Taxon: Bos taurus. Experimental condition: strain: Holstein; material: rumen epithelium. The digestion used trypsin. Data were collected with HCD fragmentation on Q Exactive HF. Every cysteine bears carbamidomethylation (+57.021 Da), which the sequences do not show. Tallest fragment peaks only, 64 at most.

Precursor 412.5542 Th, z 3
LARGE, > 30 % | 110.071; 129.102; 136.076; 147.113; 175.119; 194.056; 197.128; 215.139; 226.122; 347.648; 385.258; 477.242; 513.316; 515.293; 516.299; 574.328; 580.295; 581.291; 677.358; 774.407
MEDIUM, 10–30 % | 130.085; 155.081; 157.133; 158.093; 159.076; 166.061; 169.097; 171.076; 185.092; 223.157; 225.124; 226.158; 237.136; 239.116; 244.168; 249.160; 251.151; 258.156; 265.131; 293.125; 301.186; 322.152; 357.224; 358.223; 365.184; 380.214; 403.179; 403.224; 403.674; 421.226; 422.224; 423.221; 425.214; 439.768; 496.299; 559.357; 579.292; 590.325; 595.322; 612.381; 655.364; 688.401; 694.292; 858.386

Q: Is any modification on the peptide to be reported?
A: None.

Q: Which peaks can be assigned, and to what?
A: 175.12 -> y1+, 110.07 -> imm H, 677.36 -> y6+, 774.41 -> y7+, 226.12 -> b2+, 477.24 -> y4+, 590.33 -> y5+, 322.15 -> internal HPS, 158.09 -> y1-NH3+, 380.21 -> b7++

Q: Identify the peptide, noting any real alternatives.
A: PQVHPSLSSQR (prob. 99%)

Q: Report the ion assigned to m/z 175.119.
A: The identity of the m/z 175.119 peak is y1+: the last residue (R), charge 1+.